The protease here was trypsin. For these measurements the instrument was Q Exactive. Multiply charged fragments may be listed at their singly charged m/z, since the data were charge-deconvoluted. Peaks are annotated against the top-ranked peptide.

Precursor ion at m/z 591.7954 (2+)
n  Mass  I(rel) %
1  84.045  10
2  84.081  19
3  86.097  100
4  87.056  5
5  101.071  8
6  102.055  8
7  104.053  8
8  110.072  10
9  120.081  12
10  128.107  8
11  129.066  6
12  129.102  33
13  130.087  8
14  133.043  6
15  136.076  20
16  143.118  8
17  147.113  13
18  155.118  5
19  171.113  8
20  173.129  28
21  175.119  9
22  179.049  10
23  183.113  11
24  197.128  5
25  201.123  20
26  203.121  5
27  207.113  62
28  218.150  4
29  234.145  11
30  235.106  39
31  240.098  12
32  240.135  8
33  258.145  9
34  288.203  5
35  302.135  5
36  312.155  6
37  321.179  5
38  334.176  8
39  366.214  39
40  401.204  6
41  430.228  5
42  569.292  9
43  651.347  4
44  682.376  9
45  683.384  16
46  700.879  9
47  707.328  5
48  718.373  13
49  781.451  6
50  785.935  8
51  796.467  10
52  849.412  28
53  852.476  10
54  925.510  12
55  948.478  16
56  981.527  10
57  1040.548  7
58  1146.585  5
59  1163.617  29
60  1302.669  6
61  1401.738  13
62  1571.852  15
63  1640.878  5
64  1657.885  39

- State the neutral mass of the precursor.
  The expression (m/z − 1.00728) × 2 evaluates to 1181.576 Da.

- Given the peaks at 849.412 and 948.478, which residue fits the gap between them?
  Peak-to-peak difference 99.066; matches valine (V), residue mass 99.068.

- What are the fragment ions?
  84.045 [imm E-H2O], 84.081 [imm K-NH3], 86.097 [imm L/I], 87.056 [imm N], 101.071 [imm Q], 102.055 [imm E], 104.053 [imm M], 120.081 [imm F], 129.102 [y1-H2O], 130.087 [y1-NH3], 147.113 [y1], 207.113 [a2], 234.145 [y2], 235.106 [b2], 334.176 [b3], 718.373 [y6], 849.412 [y7], 948.478 [y8]

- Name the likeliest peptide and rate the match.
  SFVMQENISK
Assignment confidence: very strong